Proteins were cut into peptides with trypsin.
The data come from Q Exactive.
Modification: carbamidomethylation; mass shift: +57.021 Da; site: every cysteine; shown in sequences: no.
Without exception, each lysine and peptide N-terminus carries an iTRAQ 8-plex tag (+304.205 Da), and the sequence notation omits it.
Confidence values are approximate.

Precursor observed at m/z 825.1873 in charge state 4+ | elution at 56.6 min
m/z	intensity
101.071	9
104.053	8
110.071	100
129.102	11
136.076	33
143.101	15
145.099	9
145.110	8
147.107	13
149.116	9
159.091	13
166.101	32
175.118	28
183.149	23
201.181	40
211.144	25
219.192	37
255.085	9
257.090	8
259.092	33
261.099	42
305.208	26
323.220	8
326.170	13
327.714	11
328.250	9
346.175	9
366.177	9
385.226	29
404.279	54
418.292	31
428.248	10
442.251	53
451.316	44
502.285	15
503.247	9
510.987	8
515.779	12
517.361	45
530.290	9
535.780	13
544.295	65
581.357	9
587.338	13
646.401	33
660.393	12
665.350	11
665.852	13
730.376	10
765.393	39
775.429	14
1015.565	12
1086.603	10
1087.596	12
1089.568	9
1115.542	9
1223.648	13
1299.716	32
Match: VIHDNFGIEEALMTTVHAYTATQK
Assignment confidence: 99%
Mods: only the fixed ones
Bond coverage: 13 of 23
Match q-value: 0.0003
Observed mass: 3296.720 Da
Order not shown by the fragments: I8-E9, E10-A11, L12-V16, Y19-Q23
Identified fragments:
101.071	9	immonium Q
104.053	8	immonium M
110.071	100	immonium H
129.102	11	n/a
136.076	33	immonium Y
143.101	15	n/a
145.099	9	n/a
145.110	8	n/a
147.107	13	n/a
149.116	9	n/a
159.091	13	n/a
166.101	32	n/a
175.118	28	n/a
183.149	23	n/a
201.181	40	n/a
211.144	25	n/a
219.192	37	n/a
255.085	9	n/a
257.090	8	n/a
259.092	33	internal EE
261.099	42	n/a
305.208	26	cleaved tag
323.220	8	n/a
326.170	13	n/a
327.714	11	b3 2+
328.250	9	n/a
346.175	9	internal LMT
366.177	9	internal IHD
385.226	29	b4 2+
404.279	54	b1
418.292	31	n/a
428.248	10	n/a
442.251	53	b5 2+
451.316	44	y1
502.285	15	n/a
503.247	9	n/a
510.987	8	n/a
515.779	12	b6 2+
517.361	45	b2
530.290	9	n/a
535.780	13	b7-NH3 2+
544.295	65	b7 2+
581.357	9	n/a
587.338	13	n/a
646.401	33	n/a
660.393	12	n/a
665.350	11	b9 2+
665.852	13	b9 2+ 13C
730.376	10	n/a
765.393	39	b11 2+
775.429	14	n/a
1015.565	12	y6
1086.603	10	y7
1087.596	12	n/a
1089.568	9	n/a
1115.542	9	n/a
1223.648	13	y8
1299.716	32	n/a